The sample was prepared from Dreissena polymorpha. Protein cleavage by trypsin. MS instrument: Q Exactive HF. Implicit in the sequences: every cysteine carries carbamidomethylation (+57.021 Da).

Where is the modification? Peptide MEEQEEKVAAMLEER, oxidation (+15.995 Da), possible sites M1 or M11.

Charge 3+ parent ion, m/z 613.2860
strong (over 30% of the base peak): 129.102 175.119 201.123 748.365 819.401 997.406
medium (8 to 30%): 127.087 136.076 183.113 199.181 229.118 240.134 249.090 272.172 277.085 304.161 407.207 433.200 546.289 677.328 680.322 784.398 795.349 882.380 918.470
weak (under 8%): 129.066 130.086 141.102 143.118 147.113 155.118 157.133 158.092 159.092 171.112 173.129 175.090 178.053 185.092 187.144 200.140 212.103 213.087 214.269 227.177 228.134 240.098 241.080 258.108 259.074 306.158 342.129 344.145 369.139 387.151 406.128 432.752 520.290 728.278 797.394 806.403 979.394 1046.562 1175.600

The peptide is M[+15.9949]EEQEEKVAAMLEER, with the modification on M1. Agreement with y6 at 748.365, y7 at 819.401 and y8 at 918.470 is found for M1 but not for M11.

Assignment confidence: highly likely, 90%
Matched peaks: 175.119 y1; 304.161 y2; 433.200 y3; 546.289 y4; 677.328 y5; 748.365 y6; 819.401 y7; 918.470 y8; 1046.562 y9; 1175.600 y10; 277.085 b2; 406.128 b3; 158.092 y1-NH3; 213.087 b2-CH4SO; 259.074 b2-H2O; 342.129 b3-CH4SO; 249.090 a2; 369.139 internal EEQ-H2O; 387.151 internal EEQ